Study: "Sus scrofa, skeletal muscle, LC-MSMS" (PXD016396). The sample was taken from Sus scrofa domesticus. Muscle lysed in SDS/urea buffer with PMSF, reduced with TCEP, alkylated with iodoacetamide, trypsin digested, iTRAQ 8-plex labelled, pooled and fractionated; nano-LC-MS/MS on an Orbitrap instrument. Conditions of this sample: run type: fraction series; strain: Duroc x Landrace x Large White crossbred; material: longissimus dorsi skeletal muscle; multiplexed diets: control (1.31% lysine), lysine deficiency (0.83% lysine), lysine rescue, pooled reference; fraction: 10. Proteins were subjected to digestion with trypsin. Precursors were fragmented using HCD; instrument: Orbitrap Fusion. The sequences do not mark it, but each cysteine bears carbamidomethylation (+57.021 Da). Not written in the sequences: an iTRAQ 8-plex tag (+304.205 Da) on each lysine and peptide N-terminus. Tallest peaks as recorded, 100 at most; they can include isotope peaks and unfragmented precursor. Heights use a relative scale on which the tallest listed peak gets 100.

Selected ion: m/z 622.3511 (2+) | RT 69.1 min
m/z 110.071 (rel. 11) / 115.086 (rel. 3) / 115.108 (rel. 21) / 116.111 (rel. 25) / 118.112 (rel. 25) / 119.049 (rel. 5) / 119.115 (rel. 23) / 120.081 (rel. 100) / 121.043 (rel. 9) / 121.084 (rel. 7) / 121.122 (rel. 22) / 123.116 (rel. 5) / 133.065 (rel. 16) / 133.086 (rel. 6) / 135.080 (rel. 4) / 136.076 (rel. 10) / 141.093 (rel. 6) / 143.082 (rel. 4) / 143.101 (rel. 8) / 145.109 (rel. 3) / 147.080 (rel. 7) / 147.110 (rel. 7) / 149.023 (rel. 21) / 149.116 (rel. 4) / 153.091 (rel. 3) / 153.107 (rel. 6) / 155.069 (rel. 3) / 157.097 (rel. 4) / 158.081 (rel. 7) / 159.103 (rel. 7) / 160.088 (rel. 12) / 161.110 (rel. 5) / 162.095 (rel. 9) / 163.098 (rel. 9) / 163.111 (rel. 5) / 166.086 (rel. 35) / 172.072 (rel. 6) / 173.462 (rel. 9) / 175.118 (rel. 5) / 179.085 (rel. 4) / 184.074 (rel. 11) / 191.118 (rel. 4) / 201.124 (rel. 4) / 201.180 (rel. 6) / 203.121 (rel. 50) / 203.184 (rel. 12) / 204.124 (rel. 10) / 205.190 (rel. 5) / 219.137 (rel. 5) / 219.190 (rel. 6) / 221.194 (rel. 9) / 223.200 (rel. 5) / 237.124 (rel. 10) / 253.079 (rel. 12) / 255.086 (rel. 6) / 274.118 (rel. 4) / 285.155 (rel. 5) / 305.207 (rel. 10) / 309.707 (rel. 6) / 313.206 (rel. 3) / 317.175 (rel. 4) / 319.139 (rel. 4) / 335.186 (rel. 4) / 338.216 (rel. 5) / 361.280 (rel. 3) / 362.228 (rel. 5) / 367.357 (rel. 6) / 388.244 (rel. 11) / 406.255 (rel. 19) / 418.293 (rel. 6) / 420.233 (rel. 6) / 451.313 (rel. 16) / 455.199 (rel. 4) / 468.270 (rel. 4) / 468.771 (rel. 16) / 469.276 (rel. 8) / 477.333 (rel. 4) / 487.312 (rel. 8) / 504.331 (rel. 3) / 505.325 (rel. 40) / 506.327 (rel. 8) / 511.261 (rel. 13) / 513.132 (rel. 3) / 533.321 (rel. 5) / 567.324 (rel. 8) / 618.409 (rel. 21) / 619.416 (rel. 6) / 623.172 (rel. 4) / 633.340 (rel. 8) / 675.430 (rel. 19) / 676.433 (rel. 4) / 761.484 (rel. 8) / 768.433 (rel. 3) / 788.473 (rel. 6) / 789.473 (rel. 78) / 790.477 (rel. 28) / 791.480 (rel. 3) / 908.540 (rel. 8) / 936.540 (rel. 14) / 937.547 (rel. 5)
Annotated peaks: y1 +F (166.086), y2 +A (237.124), b1 +T (406.255), b2 +V (505.325), b3 +L (618.409), b4 +G (675.430), b5 +N (789.473), b6 +F (936.540), b2-H2O (487.312), a2 (477.333), a6 (908.540), int(LGN) (285.155), int(GNF) (319.139), tag reporter (115.108), tag reporter (116.111), tag reporter (118.112), tag reporter (119.115), tag reporter (121.122), b2 13C (506.327), b3 13C (619.416), b4 13C (676.433), b5 13C (790.477), b5 13C2 (791.480), b6 13C (937.547)
Matches: {"TVLGNFAAF": "very strong, 99%"}
Modified residues: only the fixed ones; Intensity explained: 40%; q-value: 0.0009; Cleavage: one end was not made by the enzyme; Order not fixed by the main ion series: none